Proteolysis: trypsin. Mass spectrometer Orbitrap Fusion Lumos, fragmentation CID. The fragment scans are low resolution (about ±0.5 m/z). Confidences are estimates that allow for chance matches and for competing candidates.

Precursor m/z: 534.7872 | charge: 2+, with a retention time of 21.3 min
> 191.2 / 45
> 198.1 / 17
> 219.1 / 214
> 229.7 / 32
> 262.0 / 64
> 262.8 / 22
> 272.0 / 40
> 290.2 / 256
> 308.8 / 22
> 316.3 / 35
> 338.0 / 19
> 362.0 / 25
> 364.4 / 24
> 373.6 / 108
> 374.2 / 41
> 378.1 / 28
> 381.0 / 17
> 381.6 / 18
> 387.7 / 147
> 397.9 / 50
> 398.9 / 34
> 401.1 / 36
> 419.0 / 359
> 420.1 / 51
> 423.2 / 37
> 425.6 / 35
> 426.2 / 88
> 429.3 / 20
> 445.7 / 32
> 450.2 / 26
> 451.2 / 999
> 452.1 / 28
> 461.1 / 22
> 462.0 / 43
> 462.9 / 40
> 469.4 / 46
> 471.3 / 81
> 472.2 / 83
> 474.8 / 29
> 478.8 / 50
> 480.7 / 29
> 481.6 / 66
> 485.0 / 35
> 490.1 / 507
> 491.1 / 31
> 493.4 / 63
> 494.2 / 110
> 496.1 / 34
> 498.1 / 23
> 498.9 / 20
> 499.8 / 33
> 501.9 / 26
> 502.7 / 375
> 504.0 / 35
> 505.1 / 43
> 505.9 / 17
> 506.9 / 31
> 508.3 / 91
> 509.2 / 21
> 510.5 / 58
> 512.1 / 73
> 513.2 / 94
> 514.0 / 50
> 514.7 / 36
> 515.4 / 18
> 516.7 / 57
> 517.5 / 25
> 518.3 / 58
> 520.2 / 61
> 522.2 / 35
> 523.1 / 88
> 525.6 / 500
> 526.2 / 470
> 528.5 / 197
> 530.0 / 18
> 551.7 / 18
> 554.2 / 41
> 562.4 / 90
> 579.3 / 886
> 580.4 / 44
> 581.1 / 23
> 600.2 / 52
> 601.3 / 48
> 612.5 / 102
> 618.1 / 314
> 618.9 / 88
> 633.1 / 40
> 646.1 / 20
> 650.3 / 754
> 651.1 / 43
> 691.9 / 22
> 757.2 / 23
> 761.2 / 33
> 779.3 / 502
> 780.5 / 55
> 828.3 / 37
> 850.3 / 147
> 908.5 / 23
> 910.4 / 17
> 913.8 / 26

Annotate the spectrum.
| m/z | ion |
|---|---|
| 451.2 | y1 |
| 579.3 | y2 |
| 650.3 | y3 |
| 779.3 | y4 |
| 850.3 | y5 |
| 426.2 | y5++ |
| 219.1 | b2 |
| 290.2 | b3 |
| 419.0 | b4 |
| 490.1 | b5 |
| 618.1 | b6 |
| 272.0 | b3-H2O |
| 401.1 | b4-H2O |
| 472.2 | b5-H2O |
| 600.2 | b6-H2O |
| 262.0 | a3 |
| 525.6 | prec-H2O++ |
| 420.1 | b4 13C |
| 452.1 | y1 13C |
| 491.1 | b5 13C |
| 580.4 | y2 13C |
| 618.9 | b6 13C |
| 651.1 | y3 13C |
| 780.5 | y4 13C |

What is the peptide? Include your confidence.
M[+15.9949]AAEAQK[+304.2071] (high)

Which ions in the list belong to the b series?
b2, b3, b4, b5 and b6.

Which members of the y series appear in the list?
y1, y2, y3, y4 and y5.

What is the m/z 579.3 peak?
m/z 579.3 is y2: the last 2 residues (QK), charge 1+.

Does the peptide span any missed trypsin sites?
No missed sites.